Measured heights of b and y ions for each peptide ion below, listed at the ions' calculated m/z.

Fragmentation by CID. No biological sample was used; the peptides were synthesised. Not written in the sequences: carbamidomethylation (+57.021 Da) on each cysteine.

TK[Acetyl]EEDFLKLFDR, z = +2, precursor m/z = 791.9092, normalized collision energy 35
272.160=240 (b(2))
290.146=90 (y(2))
401.203=300 (b(3))
437.214=519 (y(3))
469.777=50 (y(7)++)
527.290=40 (y(8)++)
530.246=80 (b(4))
550.298=999 (y(4))
573.806=60 (b(9)++)
591.811=70 (y(9)++)
645.273=300 (b(5))
647.340=170 (b(10)++)
656.333=380 (y(10)++)
678.393=619 (y(5))
704.853=30 (b(11)++)
741.385=290 (y(11)++)
905.425=220 (b(7))
938.546=949 (y(7))
1033.520=70 (b(8))
1053.573=599 (y(8))
1146.604=480 (b(9))
1182.615=679 (y(9))
1293.672=230 (b(10))
1311.658=999 (y(10))
1408.699=470 (b(11))

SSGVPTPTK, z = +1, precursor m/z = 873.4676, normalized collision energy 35
331.161=30 (b(4))
345.213=539 (y(3))
428.214=20 (b(5))
446.261=40 (y(4))
529.262=60 (b(6))
543.314=999 (y(5))
642.382=60 (y(6))
699.404=180 (y(7))
727.362=50 (b(8))
786.436=30 (y(8))

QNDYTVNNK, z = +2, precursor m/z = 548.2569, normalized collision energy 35
261.156=80 (y(2))
358.136=80 (b(3))
369.693=20 (y(6)++)
375.199=539 (y(3))
474.267=370 (y(4))
484.228=20 (y(8)++)
521.199=240 (b(4))
575.315=999 (y(5))
622.247=20 (b(5))
721.315=50 (b(6))
738.378=180 (y(6))
835.358=30 (b(7))
853.405=30 (y(7))

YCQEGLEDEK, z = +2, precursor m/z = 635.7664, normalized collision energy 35
276.155=266 (y(2))
317.158=11 (y(5)++)
324.101=488 (b(2))
345.669=11 (y(6)++)
391.182=222 (y(3))
410.190=255 (y(7)++)
452.160=100 (b(3))
474.219=33 (y(8)++)
520.225=322 (y(4))
554.235=444 (y(9)++)
581.202=311 (b(4))
690.330=577 (y(6))
751.308=144 (b(6))
819.373=466 (y(7))
880.351=89 (b(7))
947.432=999 (y(8))
995.378=266 (b(8))
1107.462=100 (y(9))
1124.420=67 (b(9))

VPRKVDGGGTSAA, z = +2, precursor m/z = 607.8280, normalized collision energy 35
353.230=60 (b(3))
433.746=10 (b(9)++)
481.325=30 (b(4))
484.270=180 (b(10)++)
509.767=140 (y(11)++)
520.236=160 (y(7))
527.786=310 (b(11)++)
558.294=120 (y(12)++)
563.304=999 (b(12)++)
580.393=120 (b(5))
635.263=20 (y(8))
695.420=380 (b(6))
752.441=30 (b(7))
809.463=50 (b(8))
862.427=40 (y(10))
866.484=60 (b(9))
967.532=40 (b(10))
1018.528=20 (y(11))

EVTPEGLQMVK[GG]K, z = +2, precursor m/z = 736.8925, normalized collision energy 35
229.118=10 (b(2))
330.166=20 (b(3))
389.251=80 (y(2))
427.219=20 (b(4))
488.319=50 (y(3))
523.787=10 (y(8)++)
556.261=10 (b(5))
572.313=999 (y(9)++)
619.360=90 (y(4))
622.837=539 (y(10)++)
663.840=20 (b(11)++)
672.371=20 (y(11)++)
726.367=30 (b(7))
747.418=60 (y(5))
854.425=20 (b(8))
860.502=40 (y(6))
917.524=100 (y(7))
985.466=10 (b(9))
1046.566=20 (y(8))
1084.534=30 (b(10))
1143.619=240 (y(9))
1244.667=30 (y(10))
1326.672=30 (b(11))

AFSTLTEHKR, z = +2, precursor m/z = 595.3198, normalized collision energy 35
175.119=90 (y(1))
219.113=120 (b(2))
303.214=100 (y(2))
306.145=30 (b(3))
335.685=20 (y(5)++)
392.227=50 (y(6)++)
407.193=20 (b(4))
440.273=320 (y(3))
442.751=210 (y(7)++)
444.217=20 (b(8)++)
486.267=999 (y(8)++)
520.277=40 (b(5))
559.801=240 (y(9)++)
569.315=260 (y(4))
621.324=20 (b(6))
670.363=929 (y(5))
750.367=30 (b(7))
783.447=400 (y(6))
884.495=210 (y(7))
887.426=100 (b(8))
971.527=450 (y(8))
1015.521=340 (b(9))

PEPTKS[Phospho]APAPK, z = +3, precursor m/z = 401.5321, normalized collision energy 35
227.103=40 (b(2))
244.166=20 (y(2))
277.153=20 (b(5)++)
324.155=999 (b(3))
389.697=20 (y(7)++)
412.255=20 (y(4))
440.220=60 (y(8)++)
480.215=20 (b(9)++)
483.293=10 (y(5))
488.747=170 (y(9)++)
553.298=10 (b(5))

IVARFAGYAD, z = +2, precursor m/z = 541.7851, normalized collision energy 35
205.082=260 (y(2))
213.160=110 (b(2))
284.197=30 (b(3))
358.216=10 (b(7)++)
368.145=90 (y(3))
400.190=30 (y(7)++)
425.167=480 (y(4))
435.709=40 (y(8)++)
439.748=290 (b(8)++)
440.298=200 (b(4))
475.266=999 (b(9)++)
485.243=100 (y(9)++)
496.204=110 (y(5))
587.366=60 (b(5))
643.272=40 (y(6))
658.404=360 (b(6))
715.425=150 (b(7))
799.373=40 (y(7))
870.410=549 (y(8))
878.488=769 (b(8))
949.525=110 (b(9))
969.479=40 (y(9))

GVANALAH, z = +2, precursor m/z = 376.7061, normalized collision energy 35
156.077=80 (y(1))
157.097=260 (b(2))
227.114=80 (y(2))
228.134=90 (b(3))
263.143=40 (y(5)++)
298.661=210 (y(6)++)
340.198=250 (y(3))
342.177=70 (b(4))
348.195=80 (y(7)++)
411.235=130 (y(4))
413.214=70 (b(5))
525.278=290 (y(5))
526.298=120 (b(6))
596.315=999 (y(6))
597.336=300 (b(7))

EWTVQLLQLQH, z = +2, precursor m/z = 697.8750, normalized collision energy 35
284.135=34 (y(2))
316.129=34 (b(2))
397.219=372 (y(3))
417.177=34 (b(3))
440.256=34 (y(7)++)
489.790=34 (y(8)++)
516.245=51 (b(4))
525.278=593 (y(4))
540.314=68 (y(9)++)
633.354=85 (y(10)++)
638.362=999 (y(5))
644.304=68 (b(5))
751.446=356 (y(6))
757.388=102 (b(6))
870.472=288 (b(7))
879.505=491 (y(7))
978.573=135 (y(8))
998.531=169 (b(8))
1079.621=203 (y(9))
1111.615=85 (b(9))
1239.673=68 (b(10))

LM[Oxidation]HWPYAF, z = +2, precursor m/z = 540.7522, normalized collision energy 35
166.086=280 (y(1))
237.123=180 (y(2))
261.127=60 (b(2))
292.636=20 (b(4)++)
398.186=100 (b(3))
400.187=50 (y(3))
410.692=40 (y(6)++)
422.694=90 (b(6)++)
458.213=999 (b(7)++)
484.210=70 (y(7)++)
497.239=310 (y(4))
584.265=280 (b(4))
681.318=50 (b(5))
683.319=90 (y(5))
820.378=40 (y(6))
844.381=360 (b(6))
915.418=599 (b(7))
967.413=20 (y(7))

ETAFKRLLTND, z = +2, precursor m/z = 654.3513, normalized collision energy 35
231.098=24 (b(2))
248.088=49 (y(2))
302.135=24 (b(3))
349.135=122 (y(3))
430.253=49 (y(7)++)
449.203=73 (b(4))
462.219=49 (y(4))
480.287=24 (b(8)++)
503.788=195 (y(8)++)
530.811=268 (b(9)++)
539.306=634 (y(9)++)
575.304=268 (y(5))
577.298=366 (b(5))
587.833=999 (b(10)++)
589.830=658 (y(10)++)
731.405=244 (y(6))
733.399=146 (b(6))
846.483=122 (b(7))
859.500=292 (y(7))
959.567=439 (b(8))
1006.568=122 (y(8))
1060.615=73 (b(9))
1077.605=122 (y(9))
1174.658=73 (b(10))